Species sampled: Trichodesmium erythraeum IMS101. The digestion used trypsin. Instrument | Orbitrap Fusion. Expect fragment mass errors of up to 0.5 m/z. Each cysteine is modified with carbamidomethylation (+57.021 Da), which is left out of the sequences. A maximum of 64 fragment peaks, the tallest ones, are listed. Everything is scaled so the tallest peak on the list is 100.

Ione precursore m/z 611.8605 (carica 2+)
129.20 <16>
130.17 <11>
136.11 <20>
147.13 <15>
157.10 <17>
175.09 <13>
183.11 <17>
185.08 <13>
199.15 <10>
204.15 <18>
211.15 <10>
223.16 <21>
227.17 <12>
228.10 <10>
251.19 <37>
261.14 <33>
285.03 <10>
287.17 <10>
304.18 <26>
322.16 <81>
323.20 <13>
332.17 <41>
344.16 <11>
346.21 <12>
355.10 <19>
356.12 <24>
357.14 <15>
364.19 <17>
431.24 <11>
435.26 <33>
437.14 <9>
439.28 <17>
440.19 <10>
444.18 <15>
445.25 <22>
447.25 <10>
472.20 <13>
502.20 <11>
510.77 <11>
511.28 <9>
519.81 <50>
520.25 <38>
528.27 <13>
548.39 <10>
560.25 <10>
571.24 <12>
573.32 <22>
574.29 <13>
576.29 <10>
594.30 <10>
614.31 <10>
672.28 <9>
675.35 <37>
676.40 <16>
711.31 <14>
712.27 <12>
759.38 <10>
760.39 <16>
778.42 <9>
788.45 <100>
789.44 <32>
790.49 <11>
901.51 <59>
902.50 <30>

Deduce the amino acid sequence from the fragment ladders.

The neutral mass calculated from the precursor m/z 611.8605 and charge 2+ is 1221.706 Da.

y ladder from the C-terminus, baseline water + proton = 19.018:
y1 147.13: +128.11 = K/Q
y2 204.15: +57.02 = G
y3 261.14: +56.99 = G
y4 332.17: +71.03 = A
y5 445.25: +113.08 = L/I
y6 574.29: +129.04 = E
y7 675.35: +101.06 = T
y8 788.45: +113.10 = L/I
y9 901.51: +113.06 = L/I
What remains between the final y ion and the whole peptide (MH+)? 321.20 = a stretch that the mass alone does not identify

b series | from N-terminus | start H+ (1.007):
b2 185.08: +184.07 = a gap (could be A + L/I, or P + S, in either order)
b3 322.16: +137.08 = H
b4 435.26: +113.10 = L/I
b5 548.39: +113.13 = L/I
b7 778.42: +230.03 = a gap (could be D + D, or E + T, or M + V, in either order)

Combined: <184.07>HLLTELAGG(K/Q). These steps give only the mass of each gap. Read L as L or I.

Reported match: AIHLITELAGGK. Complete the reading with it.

AI accounts for the 184.07 gap (calc. 184.121).
Whole peptide: calculated 1221.708 Da, measured 1221.706.

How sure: very strong, 99%
Identified fragments: y1 at 147.13 | a2 at 157.10 | b2 at 185.08 | y2 at 204.15 | y3 at 261.14 | b3-H2O at 304.18 | b3 at 322.16 | y4 at 332.17 | b4 at 435.26 | y5 at 445.25 | y10++ at 519.81 | b5 at 548.39 | y6 at 574.29 | y11++ at 576.29 | y7 at 675.35 | y7 iso1 at 676.40 | b7-H2O at 760.39 | b7 at 778.42 | y8 at 788.45 | y8 iso1 at 789.44 | y9 at 901.51 | y9 iso1 at 902.50